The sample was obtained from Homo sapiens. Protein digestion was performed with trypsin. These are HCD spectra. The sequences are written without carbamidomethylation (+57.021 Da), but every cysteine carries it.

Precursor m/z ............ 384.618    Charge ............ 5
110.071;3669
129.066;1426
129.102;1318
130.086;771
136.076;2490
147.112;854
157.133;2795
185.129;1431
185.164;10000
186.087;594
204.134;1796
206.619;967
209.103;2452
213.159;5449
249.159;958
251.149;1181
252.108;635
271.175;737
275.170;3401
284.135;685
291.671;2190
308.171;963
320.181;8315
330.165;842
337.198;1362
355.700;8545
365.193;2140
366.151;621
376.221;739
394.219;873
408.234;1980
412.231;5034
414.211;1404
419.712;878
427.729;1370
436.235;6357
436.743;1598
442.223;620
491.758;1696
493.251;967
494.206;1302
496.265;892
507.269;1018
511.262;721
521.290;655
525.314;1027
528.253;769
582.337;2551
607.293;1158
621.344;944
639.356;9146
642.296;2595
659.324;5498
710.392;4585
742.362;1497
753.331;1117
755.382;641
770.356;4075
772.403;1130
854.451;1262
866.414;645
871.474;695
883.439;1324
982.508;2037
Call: VLYLHNNQLLAGGLHAGK isolated at M+1, very likely, 90%
Chemical formula: C87H140N26O23
Calculated mass: 1917.0585 Da
Matched intensity: 70%
Observed mass: 1918.054 Da (M+1 peak)
Order taken from the database: V1-L2, L4-N7
Fragment ions: a2 at 185.164 | y7 at 639.356 | y8^2 at 355.700 | y7^2 at 320.181 | b2 at 213.159 | y4 at 412.231 | y8 at 710.392 | imm(H) at 110.071 | y3 at 275.170 | LA-28 internal at 157.133 | y6 at 582.337 | imm(Y) at 136.076 | HA internal at 209.103 | y6^2 at 291.671 | LHN internal at 365.193 | b8 at 982.508 | y2 at 204.134 | b8^2 at 491.758 | LA internal at 185.129 | AG internal at 129.066 | YLH internal at 414.211 | b7^2 at 427.729 | y1-18 at 129.102 | HNNQ internal at 494.206 | b7 at 854.451 | LH internal at 251.149 | y5 at 525.314 | y4^2 at 206.619 | GLH internal at 308.171 | y4-18 at 394.219 | y1 at 147.112 | y1-17 at 130.086 | YLHN internal at 528.253 | b3 at 376.221 | HN internal at 252.108 | HNN internal at 366.151 | AGG internal at 186.087